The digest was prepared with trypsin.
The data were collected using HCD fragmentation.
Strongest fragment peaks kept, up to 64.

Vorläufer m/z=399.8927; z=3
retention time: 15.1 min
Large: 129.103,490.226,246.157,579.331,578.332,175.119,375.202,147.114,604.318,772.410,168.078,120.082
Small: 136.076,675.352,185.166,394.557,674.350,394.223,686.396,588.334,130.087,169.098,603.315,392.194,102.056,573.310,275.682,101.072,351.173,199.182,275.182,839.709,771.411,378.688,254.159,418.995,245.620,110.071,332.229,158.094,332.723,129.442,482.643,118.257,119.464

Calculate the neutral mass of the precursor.
1196.656 Da, from (m/z − 1.00728) × 3.

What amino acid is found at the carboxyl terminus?
The residue is arginine (R).

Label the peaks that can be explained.
y1 +R 175.119
y2 +A 246.157
y3 +E 375.202
y4 +D 490.226
y4^2+ 245.620
y5 +L 603.315
y6 +A 674.350
y7 +P 771.411
b2-H2O 168.078
b6-NH3 578.332
a1 101.072
a2 158.094
precursor-NH3^3+ 394.223
imm(E) 102.056
precursor-NH3^3+ isotope 394.557

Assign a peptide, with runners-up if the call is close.
QGIKPALDEAR [0.99]

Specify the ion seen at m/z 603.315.
The ion at m/z 603.315 is y5, corresponding to the last 5 residues (LDEAR), charge 1+.

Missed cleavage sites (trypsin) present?
Zero.